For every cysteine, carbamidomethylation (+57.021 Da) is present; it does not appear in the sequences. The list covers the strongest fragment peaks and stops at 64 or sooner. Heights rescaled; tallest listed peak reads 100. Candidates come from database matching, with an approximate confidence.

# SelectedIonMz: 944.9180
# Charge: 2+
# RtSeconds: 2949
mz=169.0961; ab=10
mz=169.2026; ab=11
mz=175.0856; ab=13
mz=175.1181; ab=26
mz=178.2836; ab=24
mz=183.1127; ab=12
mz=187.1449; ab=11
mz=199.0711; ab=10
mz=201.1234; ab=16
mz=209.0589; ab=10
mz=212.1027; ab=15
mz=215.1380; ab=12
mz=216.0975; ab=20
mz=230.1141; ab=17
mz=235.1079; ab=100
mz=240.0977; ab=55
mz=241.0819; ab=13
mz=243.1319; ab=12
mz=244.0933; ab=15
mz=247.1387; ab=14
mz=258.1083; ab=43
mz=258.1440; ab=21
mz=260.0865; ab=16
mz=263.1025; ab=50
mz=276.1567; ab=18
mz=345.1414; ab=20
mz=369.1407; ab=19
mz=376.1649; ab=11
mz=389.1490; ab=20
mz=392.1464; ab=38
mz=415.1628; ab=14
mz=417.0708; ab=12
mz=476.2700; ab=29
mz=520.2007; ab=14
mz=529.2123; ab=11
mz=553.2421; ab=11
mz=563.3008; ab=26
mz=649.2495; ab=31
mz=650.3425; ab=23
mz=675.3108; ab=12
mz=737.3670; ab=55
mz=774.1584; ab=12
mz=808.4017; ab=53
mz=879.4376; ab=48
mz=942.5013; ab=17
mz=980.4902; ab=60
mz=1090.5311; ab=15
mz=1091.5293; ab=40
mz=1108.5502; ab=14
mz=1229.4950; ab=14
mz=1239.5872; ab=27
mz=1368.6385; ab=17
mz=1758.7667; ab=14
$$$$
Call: DFEQEMAMVASSSSLEK
Confidence: 99%
Mods: none
Chemical formula: C78H125N19O31S2
Monoisotopic mass: 1887.8230 Da
Precursor error: -0.8 ppm
Peptide ends: one end was not made by the enzyme
Order taken from the database: D1-F2, M6-V9, S14-L15, E16-K17
Fragment assignments: 276.1567 y2 | 476.2700 y4 | 563.3008 y5 | 650.3425 y6 | 737.3670 y7 | 808.4017 y8 | 263.1025 b2 | 392.1464 b3 | 520.2007 b4 | 649.2495 b5 | 258.1440 y2-H2O | 1091.5293 y11-H2O | 235.1079 a2 | 183.1127 internal SL-H2O | 201.1234 internal SL | 215.1380 internal LE-CO | 230.1141 internal EQ-CO | 240.0977 internal EQ-H2O | 243.1319 internal LE | 258.1083 internal EQ | 389.1490 internal QEM

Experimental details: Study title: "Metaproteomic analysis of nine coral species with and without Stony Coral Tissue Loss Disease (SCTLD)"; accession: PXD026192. For digestion, trypsin was used. The spectra were recorded on Orbitrap Fusion Lumos.